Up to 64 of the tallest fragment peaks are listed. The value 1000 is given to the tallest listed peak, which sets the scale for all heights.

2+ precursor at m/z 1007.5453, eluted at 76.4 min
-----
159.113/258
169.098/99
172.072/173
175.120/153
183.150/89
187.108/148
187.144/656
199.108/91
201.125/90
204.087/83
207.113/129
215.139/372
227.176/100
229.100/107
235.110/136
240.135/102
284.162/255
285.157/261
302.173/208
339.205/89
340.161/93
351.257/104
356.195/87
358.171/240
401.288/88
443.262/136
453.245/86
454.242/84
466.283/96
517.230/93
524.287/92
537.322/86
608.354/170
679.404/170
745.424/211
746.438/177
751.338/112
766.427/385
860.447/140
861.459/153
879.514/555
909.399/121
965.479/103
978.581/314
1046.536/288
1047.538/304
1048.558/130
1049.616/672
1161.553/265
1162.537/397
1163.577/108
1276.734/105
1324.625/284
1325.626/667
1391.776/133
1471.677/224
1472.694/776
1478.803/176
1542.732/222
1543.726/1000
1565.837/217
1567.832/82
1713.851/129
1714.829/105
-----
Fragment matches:
351.257  y3
466.283  y4
537.322  y5
608.354  y6
679.404  y7
766.427  y8
879.514  y9
978.581  y10
1049.616  y11
1276.734  y13
1391.776  y14
1478.803  y15
1565.837  y16
215.139  b2
302.173  b3
284.162  b3-H2O
187.144  a2
Putative peptide: TLSFSSDNIAVLSAAADSIK[Label:2H(4)]
Conf.: 90%
Modifications: a SILAC label on K20
Calculated monoisotopic mass: 2013.0568 Da
Precursor mass error: +9.5 ppm
Cleavages seen: 15 of 19
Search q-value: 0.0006
Neutral mass: 2013.076 Da

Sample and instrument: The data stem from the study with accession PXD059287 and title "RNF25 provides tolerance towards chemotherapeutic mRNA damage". Species of origin: Homo sapiens. Sample details: strain: HAP1; material: cells; dose: 5 µM; time: 4 hours; extract: diGly (ubiquitin remnant) peptide enrichment. Cleaved with trypsin. Instrument: Q Exactive Plus, HCD.